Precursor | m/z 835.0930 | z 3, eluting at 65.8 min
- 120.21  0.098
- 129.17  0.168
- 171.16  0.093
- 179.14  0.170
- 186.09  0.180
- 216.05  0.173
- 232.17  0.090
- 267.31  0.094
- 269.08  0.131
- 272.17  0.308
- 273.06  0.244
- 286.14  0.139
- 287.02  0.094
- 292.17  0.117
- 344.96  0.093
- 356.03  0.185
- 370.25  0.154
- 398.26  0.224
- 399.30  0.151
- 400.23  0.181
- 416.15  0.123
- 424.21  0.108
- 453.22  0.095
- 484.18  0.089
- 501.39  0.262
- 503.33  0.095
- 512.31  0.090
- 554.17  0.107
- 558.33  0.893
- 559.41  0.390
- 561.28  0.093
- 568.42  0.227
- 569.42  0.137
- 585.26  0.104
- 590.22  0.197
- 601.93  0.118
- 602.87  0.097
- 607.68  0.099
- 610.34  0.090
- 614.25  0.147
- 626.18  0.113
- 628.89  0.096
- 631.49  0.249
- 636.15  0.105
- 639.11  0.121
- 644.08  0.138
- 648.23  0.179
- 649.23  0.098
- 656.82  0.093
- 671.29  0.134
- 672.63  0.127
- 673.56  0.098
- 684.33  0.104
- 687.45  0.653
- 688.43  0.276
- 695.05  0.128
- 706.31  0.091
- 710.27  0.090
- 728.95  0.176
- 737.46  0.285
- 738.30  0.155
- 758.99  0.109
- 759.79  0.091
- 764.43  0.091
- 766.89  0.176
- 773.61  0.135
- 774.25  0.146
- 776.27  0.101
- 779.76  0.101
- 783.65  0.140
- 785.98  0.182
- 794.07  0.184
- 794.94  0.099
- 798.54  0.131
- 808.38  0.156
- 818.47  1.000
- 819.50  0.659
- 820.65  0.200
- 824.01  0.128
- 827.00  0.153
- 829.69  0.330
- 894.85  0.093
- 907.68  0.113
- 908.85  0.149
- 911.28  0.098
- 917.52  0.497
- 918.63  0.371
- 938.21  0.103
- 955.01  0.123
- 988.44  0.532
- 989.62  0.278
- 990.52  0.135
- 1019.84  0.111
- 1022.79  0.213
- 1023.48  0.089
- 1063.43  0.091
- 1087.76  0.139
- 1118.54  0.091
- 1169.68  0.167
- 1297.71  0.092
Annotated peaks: 272.17 (y2), 400.23 (y3), 501.39 (y4), 558.33 (y5), 687.45 (y6), 818.47 (y7), 917.52 (y8), 988.44 (y9), 186.09 (b2), 398.26 (b4), 568.42 (b6), 1169.68 (b12), 585.26 (b12²⁺), 628.89 (b13²⁺), 794.07 (b16²⁺), 559.41 (y5 13C), 688.43 (y6 13C), 819.50 (y7 13C), 918.63 (y8 13C), 989.62 (y9 13C)
Best hit: GKVIGIDLGTTNSC[Carbamidomethyl]VAVMEGTQPR
ID confidence: 0.99
Could also be: none in contention
Mods: carbamidomethylation on C14; Formula: C104H179N31O36S2; Calculated monoisotopic mass: 2502.2570 Da; Backbone bonds with an ion: 13 of 23; From protein: Chaperone protein DnaK (dnaK, A9W6R7); Residues: 2-25; Stretches of unproven order: G1-K2, V3-I4, G5-I6, D7-N12, C14-V15, P23-R24

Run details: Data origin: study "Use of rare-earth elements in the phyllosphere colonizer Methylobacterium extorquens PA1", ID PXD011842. The origin of the sample is Methylorubrum extorquens PA1. Sample details: strain: PA1; material: bacterial cells; setting: in planta (Arabidopsis thaliana phyllosphere). Proteolysis: trypsin. Instrument: Orbitrap Fusion, HCD. Fragment tolerance: 0.5 m/z.